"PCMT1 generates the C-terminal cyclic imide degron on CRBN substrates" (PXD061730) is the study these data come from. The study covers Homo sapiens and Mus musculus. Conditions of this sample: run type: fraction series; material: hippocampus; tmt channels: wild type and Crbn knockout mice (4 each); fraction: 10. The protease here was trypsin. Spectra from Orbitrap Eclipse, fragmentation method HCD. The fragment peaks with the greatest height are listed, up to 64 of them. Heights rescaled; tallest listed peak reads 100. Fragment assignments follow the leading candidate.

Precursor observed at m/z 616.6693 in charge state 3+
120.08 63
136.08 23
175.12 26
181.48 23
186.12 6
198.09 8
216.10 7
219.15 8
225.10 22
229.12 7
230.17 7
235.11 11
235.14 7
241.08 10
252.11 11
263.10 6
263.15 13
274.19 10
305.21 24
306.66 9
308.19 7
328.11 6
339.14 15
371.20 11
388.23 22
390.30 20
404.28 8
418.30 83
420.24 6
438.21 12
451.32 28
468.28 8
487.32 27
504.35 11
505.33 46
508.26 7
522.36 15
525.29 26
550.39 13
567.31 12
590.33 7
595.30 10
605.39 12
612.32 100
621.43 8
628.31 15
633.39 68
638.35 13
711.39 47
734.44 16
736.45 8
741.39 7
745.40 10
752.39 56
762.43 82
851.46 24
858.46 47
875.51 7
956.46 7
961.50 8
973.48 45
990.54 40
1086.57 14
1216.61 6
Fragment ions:
- 175.12: y1 +R
- 274.19: y2 +V
- 388.23: y3 +N
- 525.29: y4 +H
- 263.15: y4^2+
- 612.32: y5 +S
- 306.66: y5^2+
- 711.39: y6 +V
- 858.46: y7 +F
- 973.48: y8 +D
- 1086.57: y9 +L
- 418.30: b1 +[TMTpro]-L
- 505.33: b2 +S
- 633.39: b3 +Q
- 762.43: b4 +E
- 875.51: b5 +L
- 990.54: b6 +D
- 371.20: y3-NH3
- 508.26: y4-NH3
- 595.30: y5-NH3
- 956.46: y8-NH3
- 487.32: b2-H2O
- 745.40: b4-NH3
- 390.30: a1
- 605.39: a3
- 734.44: a4
- 198.09: int(SQ-H2O)
- 216.10: int(SQ)
- 225.10: int(SH)
- 229.12: int(LD)
- 235.11: int(DF-CO)
- 252.11: int(HN)
- 263.10: int(DF)
- 339.14: int(SHN)
- 438.21: int(VSHN)
- 120.08: imm. F
- 305.21: cleaved tag
Candidates:
1. [TMTpro]-LSQELDFVSHNVR (confidence 99%)
Chemical formula: C75[13C]7H131N21[15N]2O25
Theoretical neutral mass: 1846.9862 Da
Precursor mass error: -0.1 ppm
Intensity explained: 74%
Species: Mus musculus
Residues the ladder does not order: none